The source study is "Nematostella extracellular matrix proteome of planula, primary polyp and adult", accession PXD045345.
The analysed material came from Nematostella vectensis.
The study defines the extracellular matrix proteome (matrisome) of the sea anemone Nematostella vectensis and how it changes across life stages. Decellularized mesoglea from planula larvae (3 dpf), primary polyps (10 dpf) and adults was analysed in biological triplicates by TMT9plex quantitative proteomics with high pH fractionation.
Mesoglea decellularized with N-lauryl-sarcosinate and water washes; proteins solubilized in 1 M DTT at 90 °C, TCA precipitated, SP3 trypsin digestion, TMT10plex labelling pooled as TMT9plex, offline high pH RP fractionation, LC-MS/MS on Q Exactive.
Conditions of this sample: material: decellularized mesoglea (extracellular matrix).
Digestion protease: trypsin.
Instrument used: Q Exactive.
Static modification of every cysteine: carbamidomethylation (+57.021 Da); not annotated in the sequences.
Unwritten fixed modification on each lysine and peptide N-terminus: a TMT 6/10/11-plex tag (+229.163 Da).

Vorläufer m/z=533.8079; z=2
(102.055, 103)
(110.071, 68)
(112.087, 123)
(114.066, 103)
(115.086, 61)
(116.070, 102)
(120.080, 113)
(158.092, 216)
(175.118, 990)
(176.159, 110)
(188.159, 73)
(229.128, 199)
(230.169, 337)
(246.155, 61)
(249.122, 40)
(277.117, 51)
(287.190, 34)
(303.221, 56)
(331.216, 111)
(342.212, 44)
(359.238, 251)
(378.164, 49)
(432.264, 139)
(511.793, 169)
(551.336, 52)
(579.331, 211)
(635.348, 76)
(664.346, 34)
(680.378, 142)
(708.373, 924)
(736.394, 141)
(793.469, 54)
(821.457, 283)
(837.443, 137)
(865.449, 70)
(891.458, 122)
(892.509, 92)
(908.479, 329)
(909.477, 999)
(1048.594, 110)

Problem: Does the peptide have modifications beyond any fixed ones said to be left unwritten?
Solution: No, none.

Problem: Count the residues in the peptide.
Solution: A total of 7 residues.

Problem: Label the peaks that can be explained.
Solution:
175.118 y1 +R
246.155 y2 +A
359.238 y3 +I
635.348 y5 +FE
736.394 y6 +T
331.216 b1 +T
432.264 b2 +T
579.331 b3 +F
708.373 b4 +E
821.457 b5 +I
158.092 y1-NH3
229.128 y2-NH3
342.212 y3-NH3
303.221 a1
551.336 a3
680.378 a4
249.122 internal TF
277.117 internal FE
378.164 internal TFE
102.055 immonium E
112.087 immonium R-NH3
120.080 immonium F
230.169 whole tag

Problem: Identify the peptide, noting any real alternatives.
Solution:
- TTFEIAR 0.99

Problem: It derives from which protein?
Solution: Proline dehydrogenase (NEMVEDRAFT_v1g115782, A7SEU7), residues 22 to 28.

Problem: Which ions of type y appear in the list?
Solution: y1, y2, y3, y5 and y6.